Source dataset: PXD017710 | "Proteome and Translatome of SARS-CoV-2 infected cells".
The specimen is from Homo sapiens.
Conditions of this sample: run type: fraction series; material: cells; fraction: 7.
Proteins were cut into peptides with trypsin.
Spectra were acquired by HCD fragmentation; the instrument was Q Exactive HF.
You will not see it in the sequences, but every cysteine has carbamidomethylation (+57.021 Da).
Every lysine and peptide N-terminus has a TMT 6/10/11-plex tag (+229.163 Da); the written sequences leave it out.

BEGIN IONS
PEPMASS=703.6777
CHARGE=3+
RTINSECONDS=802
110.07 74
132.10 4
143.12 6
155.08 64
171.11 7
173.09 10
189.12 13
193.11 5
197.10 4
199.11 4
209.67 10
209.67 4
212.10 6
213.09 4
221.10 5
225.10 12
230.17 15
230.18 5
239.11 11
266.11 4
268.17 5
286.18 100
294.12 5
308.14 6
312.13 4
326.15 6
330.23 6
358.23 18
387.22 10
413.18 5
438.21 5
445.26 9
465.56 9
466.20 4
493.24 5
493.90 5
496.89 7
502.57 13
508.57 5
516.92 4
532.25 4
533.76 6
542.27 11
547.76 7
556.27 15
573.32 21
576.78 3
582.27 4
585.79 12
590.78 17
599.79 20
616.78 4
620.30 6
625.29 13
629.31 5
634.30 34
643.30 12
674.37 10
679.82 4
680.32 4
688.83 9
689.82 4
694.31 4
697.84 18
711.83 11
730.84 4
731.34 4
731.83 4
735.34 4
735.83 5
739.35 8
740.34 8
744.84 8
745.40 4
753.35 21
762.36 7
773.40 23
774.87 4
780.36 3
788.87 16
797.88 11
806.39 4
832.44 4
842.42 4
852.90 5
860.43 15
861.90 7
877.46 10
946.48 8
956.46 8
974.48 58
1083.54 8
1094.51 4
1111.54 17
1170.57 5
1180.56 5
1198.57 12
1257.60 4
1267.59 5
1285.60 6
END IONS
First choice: QSQEASNHSSHTAQTPGI
Confidence: 99%
PTMs: only the fixed ones | Molecular formula: C83[13C]4H138N27[15N]O33 | Calculated monoisotopic mass: 2108.0086 Da | Error: +1.3 ppm | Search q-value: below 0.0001 | Species: Homo sapiens | Neutral mass: 2108.011 Da
Assigned peaks:
y1	132.10
y2	189.12
y3	286.18
y4	387.22
b1	358.23
b2	445.26
b3	573.32
b5	773.40
b6	860.43
b7	974.48
b8	1111.54
b8^2	556.27
b9	1198.57
b9^2	599.79
b10	1285.60
b10^2	643.30
b11^2	711.83
b12^2	762.36
b13^2	797.88
b14^2	861.90
y2-H2O	171.11
y3-H2O	268.17
b6-H2O	842.42
b7-H2O	956.46
b8-NH3	1094.51
b8-NH3^2	547.76
b9-H2O	1180.56
b9-H2O^2	590.78
b10-H2O	1267.59
b10-H2O^2	634.30
b12-H2O^2	753.35
b13-H2O^2	788.87
b14-H2O^2	852.90
a1	330.23
a5	745.40
a6	832.44
a7	946.48
a8	1083.54
a9	1170.57
a10	1257.60
int. PG	155.08
int. TA	173.09
int. HS-CO	197.10
int. TP	199.11
int. HT-H2O	221.10
int. HS	225.10
int. HT	239.11
int. HSS-H2O	294.12
int. SHT-H2O	308.14
int. HSS	312.13
int. SHT	326.15
int. SSHT	413.18
int. HTAQ	438.21
H immonium	110.07
whole tag	230.17